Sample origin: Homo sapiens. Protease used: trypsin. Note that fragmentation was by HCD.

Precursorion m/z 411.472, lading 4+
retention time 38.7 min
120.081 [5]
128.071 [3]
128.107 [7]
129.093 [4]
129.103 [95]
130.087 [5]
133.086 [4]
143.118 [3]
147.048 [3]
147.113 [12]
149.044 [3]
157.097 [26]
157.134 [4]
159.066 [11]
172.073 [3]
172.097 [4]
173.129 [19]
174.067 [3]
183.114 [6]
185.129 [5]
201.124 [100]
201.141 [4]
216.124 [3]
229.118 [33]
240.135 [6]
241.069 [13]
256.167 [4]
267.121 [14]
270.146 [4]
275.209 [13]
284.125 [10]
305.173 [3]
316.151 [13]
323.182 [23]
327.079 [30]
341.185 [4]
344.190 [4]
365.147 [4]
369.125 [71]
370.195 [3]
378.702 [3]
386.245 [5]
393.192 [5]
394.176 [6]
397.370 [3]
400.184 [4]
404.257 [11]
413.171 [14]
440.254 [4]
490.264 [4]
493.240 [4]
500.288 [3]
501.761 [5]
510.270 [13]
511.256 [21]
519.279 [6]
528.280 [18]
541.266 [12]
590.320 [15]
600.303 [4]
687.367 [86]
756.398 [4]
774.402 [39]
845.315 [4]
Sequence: GVVTNGLDLSPADEKK
Match confidence: near certain, 99%
Alternative assignments: none
Modified residues: none; Calculated monoisotopic mass: 1641.8574 Da; Matched intensity: 69%; Bonds covered: 12 of 15
Interpreted peaks: internal VT (201.12), a_2 (129.10), y_6 (687.37), y_7 (774.40), internal LD (229.12), b_2 (157.10), b_6-NH3 (511.26), internal VT-CO (173.13), b_6 (528.28), y_5 (590.32), internal PADE (413.17), internal DLS (316.15), b_6-H2O (510.27), y_2 (275.21), y_1 (147.11), internal PADEK (541.27), y_3 (404.26), internal PAD (284.13), y_4 (519.28), internal VT-H2O (183.11), y_3-H2O (386.25), y_1-NH3 (130.09), y_9 2+ (501.76), y_9-NH3 2+ (493.24), b_8 (756.40), y_6 2+ (344.19), internal NGLD (400.18), b_3 (256.17), y_7-H2O 2+ (378.70), internal NG (172.07), a_6 (500.29)